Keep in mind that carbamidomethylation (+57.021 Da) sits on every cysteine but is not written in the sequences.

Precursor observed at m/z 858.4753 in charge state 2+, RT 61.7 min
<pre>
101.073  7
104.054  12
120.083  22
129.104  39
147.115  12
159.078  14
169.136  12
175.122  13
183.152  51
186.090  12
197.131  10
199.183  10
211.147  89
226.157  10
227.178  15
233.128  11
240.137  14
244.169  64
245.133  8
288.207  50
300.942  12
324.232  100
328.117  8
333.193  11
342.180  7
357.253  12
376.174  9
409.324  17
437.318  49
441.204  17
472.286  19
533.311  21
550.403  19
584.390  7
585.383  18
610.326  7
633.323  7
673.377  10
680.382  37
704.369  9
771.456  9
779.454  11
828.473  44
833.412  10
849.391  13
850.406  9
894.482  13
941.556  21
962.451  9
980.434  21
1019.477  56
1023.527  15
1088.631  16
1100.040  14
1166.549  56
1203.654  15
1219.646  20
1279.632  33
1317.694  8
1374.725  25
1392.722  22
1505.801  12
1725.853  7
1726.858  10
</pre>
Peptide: PIIILFGEEATEDIR
Estimated confidence: confident, 99%
Mods: none | Precursor mass error: +12.8 ppm | Matched intensity: 49% | Cleavages seen: 11 of 14 | Peptide ends: one end was not made by the enzyme | Order not shown by the fragments: P1-I2, T11-D13
What each peak is:
ion	m/z
b3	324.232
b2	211.147
y10	1166.549
y9	1019.477
a2	183.152
y2	288.207
b4	437.318
y11	1279.632
y12	1392.722
immonium F	120.083
b5	550.403
a4	409.324
internal II	227.178
y1	175.122
y13	1505.801
y7	833.412
internal II-CO	199.183
y8	962.451
y6	704.369
y5	633.323

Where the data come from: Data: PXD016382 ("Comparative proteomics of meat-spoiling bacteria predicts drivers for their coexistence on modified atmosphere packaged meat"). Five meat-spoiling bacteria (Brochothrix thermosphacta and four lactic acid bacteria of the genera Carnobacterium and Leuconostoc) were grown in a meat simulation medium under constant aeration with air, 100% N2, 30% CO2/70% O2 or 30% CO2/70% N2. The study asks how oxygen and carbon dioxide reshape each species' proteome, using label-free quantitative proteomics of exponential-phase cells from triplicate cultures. Recorded for this sample: material: bacterial cells; medium: meat simulation medium; time: exponential growth phase. Proteins were cut into peptides with trypsin. Instrument: Q Exactive HF-X, HCD.